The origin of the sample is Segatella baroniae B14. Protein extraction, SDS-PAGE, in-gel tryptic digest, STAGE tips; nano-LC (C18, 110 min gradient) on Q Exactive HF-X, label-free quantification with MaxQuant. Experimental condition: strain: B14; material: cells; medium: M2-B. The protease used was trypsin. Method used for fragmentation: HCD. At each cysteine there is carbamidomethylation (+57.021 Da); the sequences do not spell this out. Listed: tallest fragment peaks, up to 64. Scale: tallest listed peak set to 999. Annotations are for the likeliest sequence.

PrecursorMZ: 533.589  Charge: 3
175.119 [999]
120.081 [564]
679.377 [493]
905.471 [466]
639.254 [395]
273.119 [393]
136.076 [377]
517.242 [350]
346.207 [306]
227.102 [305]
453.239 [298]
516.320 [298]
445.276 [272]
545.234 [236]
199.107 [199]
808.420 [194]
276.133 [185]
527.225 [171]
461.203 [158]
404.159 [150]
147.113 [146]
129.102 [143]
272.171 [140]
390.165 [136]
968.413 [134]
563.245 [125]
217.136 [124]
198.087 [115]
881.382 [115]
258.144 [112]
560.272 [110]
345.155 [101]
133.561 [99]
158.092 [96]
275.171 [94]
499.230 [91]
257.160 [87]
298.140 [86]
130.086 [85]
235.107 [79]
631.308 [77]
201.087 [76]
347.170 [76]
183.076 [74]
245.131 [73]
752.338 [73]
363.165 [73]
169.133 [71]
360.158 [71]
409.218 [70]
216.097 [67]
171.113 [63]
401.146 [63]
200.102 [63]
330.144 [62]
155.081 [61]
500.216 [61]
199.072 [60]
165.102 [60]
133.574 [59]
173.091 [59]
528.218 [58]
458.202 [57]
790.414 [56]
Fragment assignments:
147.11 y1 +K
275.17 y2 +Q
346.21 y3 +A
445.28 y4 +V
679.38 y6 +YA
808.42 y7 +E
905.47 y8 +P
453.24 y8(2+)
201.09 b2 +EA
563.25 b5 +FQS
129.10 y1-H2O
130.09 y1-NH3
257.16 y2-H2O
258.14 y2-NH3
790.41 y7-H2O
183.08 b2-H2O
330.14 b3-H2O
458.20 b4-H2O
545.23 b5-H2O
173.09 a2
171.11 int(AV)
198.09 int(QS-H2O)
199.11 int(PE-CO)
200.10 int(AQ)
216.10 int(QS)
227.10 int(PE)
235.11 int(YA)
276.13 int(FQ)
345.16 int(FQS-H2O)
347.17 int(AFQ)
363.17 int(FQS)
390.17 int(PEY)
461.20 int(PEYA)
560.27 int(PEYAV)
631.31 int(PEYAVA)
120.08 Imm-F
136.08 Imm-Y
Candidates, best first:
1. EAFQSMPEYAVAQK (confidence 0.99)
PTMs: none | Matched intensity: 58% | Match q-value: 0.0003 | Protein: Putative cationic outer membrane protein OmpH (PBR_2906, D8DT43) | Organism: Segatella baroniae | Observed mass: 1597.745 Da | Order taken from the database: E1-A2, F3-S5, Y9-A10